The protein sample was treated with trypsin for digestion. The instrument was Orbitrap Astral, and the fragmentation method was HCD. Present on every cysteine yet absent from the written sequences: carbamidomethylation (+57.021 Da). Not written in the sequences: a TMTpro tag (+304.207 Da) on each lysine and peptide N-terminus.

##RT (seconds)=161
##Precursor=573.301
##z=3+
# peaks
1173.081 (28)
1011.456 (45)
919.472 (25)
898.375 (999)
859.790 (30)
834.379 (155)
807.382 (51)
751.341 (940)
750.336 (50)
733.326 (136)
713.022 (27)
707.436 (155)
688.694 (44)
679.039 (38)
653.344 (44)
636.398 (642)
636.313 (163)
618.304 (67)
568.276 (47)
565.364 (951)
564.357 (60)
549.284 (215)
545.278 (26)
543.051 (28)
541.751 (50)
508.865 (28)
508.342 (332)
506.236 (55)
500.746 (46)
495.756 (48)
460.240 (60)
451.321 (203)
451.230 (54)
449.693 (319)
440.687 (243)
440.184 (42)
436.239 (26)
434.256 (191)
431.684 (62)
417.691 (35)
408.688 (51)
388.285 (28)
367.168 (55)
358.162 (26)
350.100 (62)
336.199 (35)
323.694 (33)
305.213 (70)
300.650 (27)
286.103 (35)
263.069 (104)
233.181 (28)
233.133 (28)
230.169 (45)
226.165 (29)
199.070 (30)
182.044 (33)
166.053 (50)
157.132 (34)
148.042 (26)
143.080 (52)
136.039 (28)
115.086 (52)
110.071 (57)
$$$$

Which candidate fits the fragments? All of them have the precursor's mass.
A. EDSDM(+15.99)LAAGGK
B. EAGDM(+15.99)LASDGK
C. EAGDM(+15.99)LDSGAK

EDSDM(+15.99)LAAGGK, labeled A.

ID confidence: very strong
Marked peaks: 115.086 = internal AA-28; 143.080 = internal AA; 226.165 = y1^2+; 263.069 = internal DM(+15.99); 305.213 = tag ion; 350.100 = internal SDM(+15.99); 434.256 = b1; 451.321 = y1; 508.342 = y2; 549.284 = b2; 565.364 = y3; 618.304 = b3-18; 636.313 = b3; 636.398 = y4; 707.436 = y5; 733.326 = b4-18; 751.341 = b4; 834.379 = b5-64; 898.375 = b5; 1011.456 = b6